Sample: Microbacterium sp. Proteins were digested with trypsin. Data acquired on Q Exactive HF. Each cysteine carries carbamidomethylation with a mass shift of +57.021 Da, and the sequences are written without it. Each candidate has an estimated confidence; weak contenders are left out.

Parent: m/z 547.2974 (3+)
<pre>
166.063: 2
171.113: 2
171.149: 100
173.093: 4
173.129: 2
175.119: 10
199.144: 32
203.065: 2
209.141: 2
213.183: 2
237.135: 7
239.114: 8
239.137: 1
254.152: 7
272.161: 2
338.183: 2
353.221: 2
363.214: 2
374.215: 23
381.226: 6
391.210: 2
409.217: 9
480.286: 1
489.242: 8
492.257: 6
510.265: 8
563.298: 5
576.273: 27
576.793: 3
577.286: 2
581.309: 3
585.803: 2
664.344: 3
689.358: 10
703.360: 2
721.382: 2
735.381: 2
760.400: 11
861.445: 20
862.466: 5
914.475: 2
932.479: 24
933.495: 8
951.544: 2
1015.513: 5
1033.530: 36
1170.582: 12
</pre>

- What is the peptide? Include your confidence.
  VVATVHTATALSDAQR [firm, 99%]

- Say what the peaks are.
  171.113	int(VA)
171.149	a2
173.093	int(AT)
175.119	y1
199.144	b2
203.065	int(SD)
209.141	int(VH-CO)
237.135	int(VH)
239.114	int(HT)
254.152	int(VAT-H2O)
272.161	int(VAT)
338.183	int(TVH)
353.221	b4-H2O
374.215	y3
409.217	int(ATVH)
489.242	y4
576.273	y5
576.793	y11-H2O++
577.286	y11-NH3++
585.803	y11++
689.358	y6
721.382	y14++
760.400	y7
861.445	y8
914.475	y9-H2O
932.479	y9
1015.513	y10-H2O
1033.530	y10
1170.582	y11

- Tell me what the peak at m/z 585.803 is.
  The identity of the m/z 585.803 peak is y11++: the last 11 residues (HTATALSDAQR), charge 2+.

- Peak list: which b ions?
  b2.